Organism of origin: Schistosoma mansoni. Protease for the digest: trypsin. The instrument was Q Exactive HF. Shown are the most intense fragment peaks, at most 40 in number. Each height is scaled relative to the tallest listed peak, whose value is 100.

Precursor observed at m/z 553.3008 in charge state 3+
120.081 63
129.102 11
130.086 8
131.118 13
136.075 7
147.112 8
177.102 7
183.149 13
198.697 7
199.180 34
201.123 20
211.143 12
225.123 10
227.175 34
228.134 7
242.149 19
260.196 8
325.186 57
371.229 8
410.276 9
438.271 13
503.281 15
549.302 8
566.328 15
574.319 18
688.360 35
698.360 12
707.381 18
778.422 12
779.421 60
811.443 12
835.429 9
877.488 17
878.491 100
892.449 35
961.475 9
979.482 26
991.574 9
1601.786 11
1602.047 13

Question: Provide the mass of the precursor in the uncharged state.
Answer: The neutral mass is 1656.881 Da, from (m/z − 1.00728) × 3.

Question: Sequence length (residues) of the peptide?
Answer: Number of residues: 15.

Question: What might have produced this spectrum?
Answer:
- IQPLNISGFNADQLK	almost certain, 99%

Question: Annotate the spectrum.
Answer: 120.081 immonium F, 129.102 y(1)-H2O, 130.086 y(1)-NH3, 147.112 y(1), 225.123 b(2)-NH3, 242.149 b(2), 260.196 y(2), 325.186 internal PLN, 371.229 y(3)-NH3, 438.271 internal PLNI, 503.281 y(4), 549.302 b(5)-NH3, 566.328 b(5), 574.319 y(5), 688.360 y(6), 835.429 y(7), 892.449 y(8), 961.475 y(9)-H2O, 979.482 y(9)

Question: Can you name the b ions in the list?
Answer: b2 and b5.

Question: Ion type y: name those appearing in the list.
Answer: y1, y2, y4, y5, y6, y7, y8 and y9.